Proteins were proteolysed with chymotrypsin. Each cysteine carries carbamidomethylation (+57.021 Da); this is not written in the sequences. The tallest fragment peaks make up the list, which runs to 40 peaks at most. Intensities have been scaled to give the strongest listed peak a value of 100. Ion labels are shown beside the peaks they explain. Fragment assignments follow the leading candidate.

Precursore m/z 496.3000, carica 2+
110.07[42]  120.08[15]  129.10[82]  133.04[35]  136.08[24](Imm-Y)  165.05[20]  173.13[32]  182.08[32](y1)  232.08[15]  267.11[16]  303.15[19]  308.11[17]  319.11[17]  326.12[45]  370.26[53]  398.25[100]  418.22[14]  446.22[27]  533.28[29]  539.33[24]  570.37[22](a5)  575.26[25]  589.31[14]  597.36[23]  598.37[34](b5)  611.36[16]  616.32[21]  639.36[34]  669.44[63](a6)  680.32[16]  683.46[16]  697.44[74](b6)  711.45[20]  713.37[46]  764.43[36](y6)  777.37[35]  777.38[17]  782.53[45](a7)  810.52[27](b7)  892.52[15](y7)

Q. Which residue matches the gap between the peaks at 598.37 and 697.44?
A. Gap of 99.07 observed, consistent with residue mass 99.07 for valine (V).

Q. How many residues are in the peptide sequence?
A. The peptide has 8 residues.

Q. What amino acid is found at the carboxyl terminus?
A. Tyrosine (Y).

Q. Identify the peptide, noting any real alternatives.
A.
* VKDRVVIY [99%]

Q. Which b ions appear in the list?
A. b5, b6 and b7.

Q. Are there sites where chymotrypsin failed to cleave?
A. None present.

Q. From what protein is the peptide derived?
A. Protein arginine methyltransferase NDUFAF7 homolog, mitochondrial (ZK1128.1, Q09644), residues 338 to 345.

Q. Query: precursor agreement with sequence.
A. Referenced to the computed m/z of 496.3004, the error is -0.8 ppm.